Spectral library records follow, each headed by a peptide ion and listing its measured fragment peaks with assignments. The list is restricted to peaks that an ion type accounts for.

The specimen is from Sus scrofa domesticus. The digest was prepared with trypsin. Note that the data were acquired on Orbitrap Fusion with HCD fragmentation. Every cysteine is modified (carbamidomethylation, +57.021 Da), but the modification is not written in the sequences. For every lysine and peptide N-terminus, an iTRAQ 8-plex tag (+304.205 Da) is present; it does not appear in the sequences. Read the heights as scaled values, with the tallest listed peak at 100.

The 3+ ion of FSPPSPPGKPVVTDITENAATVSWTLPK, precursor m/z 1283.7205
(197.13 3) <internal PV>;
(282.14 3) <internal SPP>;
(424.28 14) <a1>;
(451.32 14) <y1>;
(452.28 45) <b1>;
(509.30 4) <y6-H2O²⁺>;
(511.31 11) <a2>;
(512.27 4) <internal PVVTD>;
(521.30 21) <b2-H2O>;
(530.36 3) <y2-H2O>;
(539.31 46) <b2>;
(548.37 100) <y2>;
(618.35 4) <b3-H2O>;
(661.45 11) <y3>;
(684.43 5) <internal PPGK>;
(752.44 12) <b9²⁺>;
(762.50 10) <y4>;
(792.45 3) <b10-NH3²⁺>;
(802.44 8) <b5-H2O>;
(820.45 15) <b5>;
(850.50 4) <b11²⁺>;
(900.03 4) <b12²⁺>;
(948.58 5) <y5>;
(1008.07 9) <b14²⁺>;
(1035.61 12) <y6>;
(1064.61 3) <b15²⁺>;
(1134.69 4) <y7>;
(1235.72 4) <y8>;
(1236.70 5) <b18²⁺>;
(1272.20 3) <b19²⁺>;
(1349.73 3) <b21-NH3²⁺>
P(correct): 99%

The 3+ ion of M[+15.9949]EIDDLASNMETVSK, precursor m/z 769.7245
(305.21 23) <whole tag>;
(451.31 63) <y1>;
(452.25 22) <b1>;
(538.35 95) <y2>;
(581.28 19) <b2>;
(637.41 26) <y3>;
(694.37 12) <b3>;
(738.46 36) <y4>;
(809.40 12) <b4>;
(860.42 19) <b5-CH4SO>;
(867.51 17) <y5>;
(924.42 100) <b5>;
(973.51 15) <b6-CH4SO>;
(1037.51 33) <b6>;
(1044.54 11) <b7-CH4SO>;
(1108.55 23) <b7>;
(1177.58 13) <b8-H2O>
P(correct): 99%

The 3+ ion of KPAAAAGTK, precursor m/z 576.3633
(240.13 12) <internal PAA>;
(305.21 23) <whole tag>;
(311.17 8) <internal PAAA>;
(369.26 100) <b1²⁺>;
(382.21 3) <internal PAAAA>;
(417.78 4) <b2²⁺>;
(433.30 7) <y1-H2O>;
(451.31 20) <y1>;
(453.30 17) <b3²⁺>;
(488.82 18) <b4²⁺>;
(524.34 14) <b5²⁺>;
(552.36 8) <y2>;
(559.86 5) <b6²⁺>;
(588.37 4) <b7²⁺>;
(609.38 21) <y3>;
(680.42 16) <y4>;
(709.51 3) <a1>;
(737.50 23) <b1>;
(751.46 11) <y5>;
(822.50 8) <y6>;
(893.53 4) <y7>;
(972.58 3) <y8-H2O>;
(990.59 25) <y8>
P(correct): 99%

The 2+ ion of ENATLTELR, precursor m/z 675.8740
(158.09 14) <y1-NH3>;
(175.12 75) <y1>;
(215.14 9) <internal TL>;
(271.18 19) <y2-NH3>;
(288.20 90) <y2>;
(406.26 9) <a1>;
(434.25 48) <b1>;
(518.29 11) <y4>;
(548.29 20) <b2>;
(619.33 20) <b3>;
(631.38 12) <y5>;
(666.87 9) <prec-H2O²⁺>;
(667.37 15) <prec-NH3²⁺>;
(702.37 16) <b4-H2O>;
(720.38 22) <b4>;
(732.43 16) <y6>;
(803.46 19) <y7>;
(833.46 13) <b5>;
(900.49 9) <y8-NH3>;
(916.50 11) <b6-H2O>;
(917.51 51) <y8>;
(1045.55 9) <b7-H2O>;
(1046.55 100) <b7-NH3>;
(1063.55 14) <b7>
P(correct): 99%